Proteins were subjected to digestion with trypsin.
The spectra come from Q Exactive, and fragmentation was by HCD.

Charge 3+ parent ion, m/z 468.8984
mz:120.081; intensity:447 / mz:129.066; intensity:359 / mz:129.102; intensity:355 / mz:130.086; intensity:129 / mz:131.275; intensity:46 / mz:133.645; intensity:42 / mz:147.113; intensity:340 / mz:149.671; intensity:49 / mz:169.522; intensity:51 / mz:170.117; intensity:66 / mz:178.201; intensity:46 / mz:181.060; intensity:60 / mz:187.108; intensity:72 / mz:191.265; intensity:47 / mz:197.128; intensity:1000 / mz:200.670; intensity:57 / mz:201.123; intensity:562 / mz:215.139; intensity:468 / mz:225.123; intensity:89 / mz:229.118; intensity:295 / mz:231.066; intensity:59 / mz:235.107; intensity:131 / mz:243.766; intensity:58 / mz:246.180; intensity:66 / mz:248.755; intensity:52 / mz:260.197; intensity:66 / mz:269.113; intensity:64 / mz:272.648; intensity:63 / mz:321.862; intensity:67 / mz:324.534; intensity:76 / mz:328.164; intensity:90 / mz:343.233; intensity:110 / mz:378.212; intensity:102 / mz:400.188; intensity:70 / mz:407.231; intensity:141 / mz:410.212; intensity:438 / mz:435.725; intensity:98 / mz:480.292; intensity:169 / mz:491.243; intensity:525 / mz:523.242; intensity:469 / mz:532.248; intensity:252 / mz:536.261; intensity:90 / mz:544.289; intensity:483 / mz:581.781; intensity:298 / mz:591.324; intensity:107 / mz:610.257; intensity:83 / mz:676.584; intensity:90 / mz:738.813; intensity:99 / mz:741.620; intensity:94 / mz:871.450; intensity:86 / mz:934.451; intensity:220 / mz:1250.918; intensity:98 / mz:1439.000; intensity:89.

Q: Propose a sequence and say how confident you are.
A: EIVEDFQHM[+15.9949]LK [0.99]

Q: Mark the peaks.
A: {"Imm-F": 120.081, "y1-H2O": 129.102, "y1-NH3": 130.086, "y1": 147.113, "int VE-CO": 201.123, "a2": 215.139, "b2-H2O": 225.123, "int VE": 229.118, "y2": 260.197, "y4++": 272.648, "y5-NH3++": 328.164, "y3-CH4SO": 343.233, "y6-CH4SO++": 378.212, "y3": 407.231, "y6++": 410.212, "y4-CH4SO": 480.292, "y8-H2O++": 523.242, "y8++": 532.248, "y4": 544.289, "y9++": 581.781, "y7": 934.451}

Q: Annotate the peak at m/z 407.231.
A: m/z 407.231 is assigned as y3, that is, the last 3 residues (MLK), charge 1+.

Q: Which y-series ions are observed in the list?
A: y1, y2, y3, y4, y6, y7, y8 and y9.

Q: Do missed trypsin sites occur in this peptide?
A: None were missed.